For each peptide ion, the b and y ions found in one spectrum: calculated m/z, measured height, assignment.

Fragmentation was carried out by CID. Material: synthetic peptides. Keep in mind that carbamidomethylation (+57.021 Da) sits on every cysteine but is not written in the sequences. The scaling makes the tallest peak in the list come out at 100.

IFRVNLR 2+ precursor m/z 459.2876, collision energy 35
175.119   69.5 = y1
261.160   17.9 = b2
288.203   18.9 = y2
315.690   2.1 = b5++
329.211   25.3 = y5++
372.232   17.9 = b6++
402.246   66.3 = y3
417.261   46.3 = b3
501.314   100.0 = y4
516.329   11.6 = b4
630.372   47.4 = b5
657.415   3.2 = y5
743.456   86.3 = b6
804.484   2.1 = y6

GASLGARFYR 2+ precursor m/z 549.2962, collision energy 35
175.119   45.0 = y1
216.098   35.0 = b3
329.182   5.0 = b4
338.182   20.0 = y2
356.698   7.5 = y5++
385.209   17.5 = y6++
386.203   5.0 = b5
441.751   32.5 = y7++
457.241   5.0 = b6
462.240   2.5 = b9++
485.251   100.0 = y3
520.785   12.5 = y9++
613.342   35.0 = b7
641.352   5.0 = y4
712.389   5.0 = y5
760.410   22.5 = b8
769.410   17.5 = y6
923.473   92.5 = b9

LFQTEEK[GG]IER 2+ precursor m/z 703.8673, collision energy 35
261.160   14.0 = b2
304.162   26.0 = y2
389.218   18.0 = b3
394.717   1.0 = y5++
417.246   37.0 = y3
490.266   9.0 = b4
509.762   3.0 = y7++
573.791   67.0 = y8++
616.812   2.0 = b9++
619.309   15.0 = b5
647.325   100.0 = y9++
659.383   39.0 = y4
748.351   9.0 = b6
788.426   72.0 = y5
917.469   46.0 = y6
990.489   18.0 = b7
1018.516   95.0 = y7
1103.573   20.0 = b8
1146.575   30.0 = y8
1232.616   22.0 = b9

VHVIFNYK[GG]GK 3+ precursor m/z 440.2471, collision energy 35
147.113   2.0 = y1
204.134   57.0 = y2
223.640   3.0 = y3++
237.135   29.0 = b2
298.681   6.0 = b5++
305.171   24.0 = y4++
336.203   23.0 = b3
355.703   13.0 = b6++
362.193   16.0 = y5++
446.272   100.0 = y3
449.287   35.0 = b4
492.269   6.0 = y7++
541.803   28.0 = y8++
558.303   84.0 = b8++
586.814   4.0 = b9++
596.355   34.0 = b5
609.336   53.0 = y4
610.333   18.0 = y9++
710.398   56.0 = b6
723.378   12.0 = y5
870.447   4.0 = y6
873.462   12.0 = b7

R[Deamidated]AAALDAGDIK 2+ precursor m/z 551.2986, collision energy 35
229.130   10.0 = b2
242.648   2.0 = b5++
260.197   21.0 = y2
300.167   11.0 = b3
309.658   2.0 = y6++
366.200   2.0 = y7++
371.204   8.0 = b4
375.224   6.0 = y3
432.245   15.0 = y4
437.237   18.0 = y9++
472.756   20.0 = y10++
484.288   4.0 = b5
503.282   33.0 = y5
599.315   6.0 = b6
618.309   100.0 = y6
727.373   1.0 = b8
731.393   93.0 = y7
802.430   55.0 = y8
842.400   11.0 = b9
873.468   66.0 = y9
944.505   10.0 = y10
955.484   3.0 = b10

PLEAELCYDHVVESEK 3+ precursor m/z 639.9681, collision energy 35
211.144   6.0 = b2
340.187   5.0 = b3
363.187   4.0 = y3
411.224   4.0 = b4
414.217   5.0 = y7++
492.230   2.0 = y4
540.266   5.0 = b5
553.262   3.0 = y9++
591.298   9.0 = y5
614.769   8.0 = b10++
633.277   10.0 = y10++
653.350   1.0 = b6
664.303   3.0 = b11++
689.819   5.0 = y11++
690.367   13.0 = y6
713.837   2.0 = b12++
754.340   11.0 = y12++
778.359   7.0 = b13++
789.859   31.0 = y13++
813.381   2.0 = b7
821.875   1.0 = b14++
827.426   3.0 = y7
854.380   100.0 = y14++
886.396   2.0 = b15++
910.922   31.0 = y15++
942.453   3.0 = y8
1091.471   3.0 = b9
1105.516   3.0 = y9
1265.547   2.0 = y10

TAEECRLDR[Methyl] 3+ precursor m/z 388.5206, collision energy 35
173.092   10.0 = b2
189.135   2.0 = y1
367.192   7.0 = y5++
431.714   8.0 = y6++
488.214   2.0 = b8++
496.235   100.0 = y7++
531.753   18.0 = y8++

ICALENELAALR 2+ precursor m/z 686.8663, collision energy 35
274.122   17.0 = b2
288.203   10.0 = y2
345.159   31.0 = b3
359.240   19.0 = y3
393.727   1.0 = y7++
430.277   35.0 = y4
458.243   8.0 = b4
514.790   1.0 = y9++
543.361   27.0 = y5
550.309   2.0 = y10++
587.286   17.0 = b5
630.324   45.0 = y11++
672.404   18.0 = y6
701.329   2.0 = b6
786.447   64.0 = y7
830.371   4.0 = b7
915.489   89.0 = y8
943.455   7.0 = b8
1014.492   9.0 = b9
1028.573   63.0 = y9
1085.530   7.0 = b10
1099.611   100.0 = y10
1198.614   8.0 = b11
1259.641   3.0 = y11